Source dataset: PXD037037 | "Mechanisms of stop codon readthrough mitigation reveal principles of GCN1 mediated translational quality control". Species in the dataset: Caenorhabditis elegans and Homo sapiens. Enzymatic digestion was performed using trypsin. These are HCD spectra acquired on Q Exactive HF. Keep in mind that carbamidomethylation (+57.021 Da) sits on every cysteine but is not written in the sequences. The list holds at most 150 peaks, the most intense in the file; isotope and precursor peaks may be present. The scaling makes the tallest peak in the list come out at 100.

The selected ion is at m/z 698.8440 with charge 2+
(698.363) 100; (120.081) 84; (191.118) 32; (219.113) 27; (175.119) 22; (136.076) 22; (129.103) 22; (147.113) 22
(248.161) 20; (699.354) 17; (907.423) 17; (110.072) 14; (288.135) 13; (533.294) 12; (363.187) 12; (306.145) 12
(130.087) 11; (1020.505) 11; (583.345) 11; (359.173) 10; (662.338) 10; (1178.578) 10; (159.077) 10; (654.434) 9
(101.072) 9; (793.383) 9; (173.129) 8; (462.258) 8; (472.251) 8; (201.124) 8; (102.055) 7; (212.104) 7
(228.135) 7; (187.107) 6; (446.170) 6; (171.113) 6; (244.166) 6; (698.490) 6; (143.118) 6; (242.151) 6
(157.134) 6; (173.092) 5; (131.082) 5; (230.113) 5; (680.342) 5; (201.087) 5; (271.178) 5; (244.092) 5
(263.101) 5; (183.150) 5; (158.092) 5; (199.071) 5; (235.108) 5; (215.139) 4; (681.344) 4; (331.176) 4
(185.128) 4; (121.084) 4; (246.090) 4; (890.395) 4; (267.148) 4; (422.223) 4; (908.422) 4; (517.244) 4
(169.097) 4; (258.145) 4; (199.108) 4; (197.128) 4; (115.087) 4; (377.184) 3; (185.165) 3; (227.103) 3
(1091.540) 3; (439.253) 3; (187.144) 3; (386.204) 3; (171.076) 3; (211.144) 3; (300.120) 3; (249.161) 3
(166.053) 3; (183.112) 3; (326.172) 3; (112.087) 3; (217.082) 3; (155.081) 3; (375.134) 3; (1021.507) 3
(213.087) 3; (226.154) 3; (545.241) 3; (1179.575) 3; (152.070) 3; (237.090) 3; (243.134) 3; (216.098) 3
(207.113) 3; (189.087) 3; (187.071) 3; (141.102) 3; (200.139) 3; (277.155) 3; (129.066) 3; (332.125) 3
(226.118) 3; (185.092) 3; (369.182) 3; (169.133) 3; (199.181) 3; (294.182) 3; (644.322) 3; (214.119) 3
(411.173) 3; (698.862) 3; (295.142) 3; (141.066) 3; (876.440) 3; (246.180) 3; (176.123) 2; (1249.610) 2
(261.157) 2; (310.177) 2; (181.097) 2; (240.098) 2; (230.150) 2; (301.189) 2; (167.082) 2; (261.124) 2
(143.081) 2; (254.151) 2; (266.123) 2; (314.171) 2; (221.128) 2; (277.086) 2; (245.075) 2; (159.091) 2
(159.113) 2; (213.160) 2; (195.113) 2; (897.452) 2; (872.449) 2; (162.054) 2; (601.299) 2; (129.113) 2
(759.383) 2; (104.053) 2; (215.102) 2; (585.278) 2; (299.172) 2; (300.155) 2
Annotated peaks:
120.08,F immonium
191.12,a2+
219.11,b2+
129.10,y1-H2O+
147.11,y1+
248.16,y2+
907.42,y8+
288.14,b3-H2O+
533.29,y5+
363.19,y3+
306.15,b3+
130.09,y1-NH3+
1020.51,y9+
359.17,b4-H2O+
662.34,y6+
1178.58,y11+
159.08,internal AS
793.38,y7+
462.26,y4+
472.25,b5-H2O+
102.06,E immonium
212.10,internal ASA-H2O
228.14,internal LN
187.11,internal VD-CO
446.17,internal NMEA
171.11,internal AV
143.12,internal AV-CO
157.13,internal AL-CO
173.09,internal EA-CO
131.08,internal AS-CO
230.11,internal ASA
201.09,internal EA
199.07,internal DT-H2O
185.13,internal AL
121.08,F immonium M+1
246.09,internal NM
890.40,y8-NH3+
908.42,y8+ M+1
377.18,b4+
1091.54,y10+
386.20,internal SALN
217.08,internal DT
375.13,internal NME
1021.51,y9+ M+1
1179.58,y11+ M+1
189.09,internal DT-CO
200.14,internal LN-CO
332.13,internal MEA
644.32,y6-H2O+
141.07,internal AS-H2O
1249.61,y12+
230.15,y2-H2O+
104.05,M immonium
215.10,internal VD
299.17,internal ALN
300.16,internal EAV
Leading candidate: FASALNMEAVDTK [confident, 99%]
Chemical formula: C60H97N15O21S
Error: +2.2 ppm
Intensity explained: 51%
Bond coverage: 12 of 12
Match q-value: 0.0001